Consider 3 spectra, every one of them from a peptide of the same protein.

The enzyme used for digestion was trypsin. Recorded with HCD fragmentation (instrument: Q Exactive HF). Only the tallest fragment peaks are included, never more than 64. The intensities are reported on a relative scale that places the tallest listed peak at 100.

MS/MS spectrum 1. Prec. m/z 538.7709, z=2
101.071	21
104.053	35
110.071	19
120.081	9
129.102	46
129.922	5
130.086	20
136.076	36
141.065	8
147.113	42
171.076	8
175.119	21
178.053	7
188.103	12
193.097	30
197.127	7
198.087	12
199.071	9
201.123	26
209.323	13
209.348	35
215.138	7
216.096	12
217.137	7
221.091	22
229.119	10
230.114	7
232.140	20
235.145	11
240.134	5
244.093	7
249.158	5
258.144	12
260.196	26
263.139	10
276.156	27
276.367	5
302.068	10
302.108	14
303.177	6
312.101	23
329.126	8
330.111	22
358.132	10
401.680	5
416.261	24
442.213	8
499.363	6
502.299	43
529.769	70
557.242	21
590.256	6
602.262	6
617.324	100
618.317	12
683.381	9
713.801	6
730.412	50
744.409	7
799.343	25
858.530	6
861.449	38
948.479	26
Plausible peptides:
1. QSMLDNQIK | 99%
Assignments:
y5	617.324
prec-H2O++	529.769
y6	730.412
y1-H2O	129.102
y4	502.299
y1	147.113
y7	861.449
imm M	104.053
int LD-CO	201.123
y8	948.479
y2	260.196
b7-H2O	799.343
b3-NH3	330.111
a1	101.071
b5-H2O	557.242
y1-NH3	130.086
b2	216.096
b2-H2O	198.087
a2	188.103
int LD	229.119
int DNQ	358.132
b2-NH3	199.071
b3-H2O	329.126
b4-H2O	442.213

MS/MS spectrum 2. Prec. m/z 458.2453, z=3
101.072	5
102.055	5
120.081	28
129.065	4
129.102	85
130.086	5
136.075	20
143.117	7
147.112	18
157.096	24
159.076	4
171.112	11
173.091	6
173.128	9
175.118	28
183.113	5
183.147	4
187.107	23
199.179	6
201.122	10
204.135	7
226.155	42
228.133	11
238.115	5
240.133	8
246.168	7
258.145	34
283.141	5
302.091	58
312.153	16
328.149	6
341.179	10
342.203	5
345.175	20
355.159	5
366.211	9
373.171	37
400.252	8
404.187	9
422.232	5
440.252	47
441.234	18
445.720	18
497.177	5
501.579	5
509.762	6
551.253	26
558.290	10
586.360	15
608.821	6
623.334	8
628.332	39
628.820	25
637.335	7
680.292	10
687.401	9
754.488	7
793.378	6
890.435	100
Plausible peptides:
1. VGTPKPLEFNDR | 99%
Assignments:
y7	890.435
a2	129.102
int PK	226.155
y11-H2O++	628.332
b3	258.145
y1	175.118
imm F	120.081
y4	551.253
y11-NH3++	628.820
b2	157.096
y7++	445.720
y5	680.292
y9++	558.290
y3	404.187
b3-H2O	240.133
y11++	637.335
y8++	509.762
y10++	608.821
y6	793.378
imm E	102.055
int GT	159.076

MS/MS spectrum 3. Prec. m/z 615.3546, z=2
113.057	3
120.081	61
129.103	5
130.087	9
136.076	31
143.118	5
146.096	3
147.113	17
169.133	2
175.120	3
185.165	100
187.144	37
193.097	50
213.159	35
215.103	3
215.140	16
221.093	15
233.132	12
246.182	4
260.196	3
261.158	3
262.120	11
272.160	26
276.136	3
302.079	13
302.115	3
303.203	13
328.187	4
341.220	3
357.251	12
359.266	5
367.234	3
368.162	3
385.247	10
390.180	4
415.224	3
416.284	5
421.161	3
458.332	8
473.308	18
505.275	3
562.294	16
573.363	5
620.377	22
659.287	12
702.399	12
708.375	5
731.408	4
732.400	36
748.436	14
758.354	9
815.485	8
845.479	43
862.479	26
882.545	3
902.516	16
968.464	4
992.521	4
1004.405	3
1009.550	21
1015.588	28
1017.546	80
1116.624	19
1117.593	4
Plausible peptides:
1. IVDSLEDVVLK | 99%
Assignments:
a2	185.165
y9	1017.546
b2	213.159
y10	1116.624
y1	147.113
y8	902.516
y6	702.399
y1-NH3	130.087
y7	815.485
y4	458.332
y5	573.363
y3	359.266
y1-H2O	129.103
b3	328.187
y2	260.196
b4	415.224
Apparently also in the isolation window: GYFNQFGLGVK (2+, m/z 615.32): b2 221.093, y2 246.182, y3 303.203, b3 368.162, y4 416.284, y5 473.308, y6 620.377, y7 748.436, y8 862.479, y9 1009.550

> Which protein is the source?
Citrate lyase alpha chain (BSQ49_11220, A0A3S6QRG6, Liquorilactobacillus hordei).

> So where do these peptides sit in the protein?
IVDSLEDVVLK (48-58), QSMLDNQIK (293-301), VGTPKPLEFNDR (480-491).

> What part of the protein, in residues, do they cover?
Out of 512 residues, 32; that is 6%.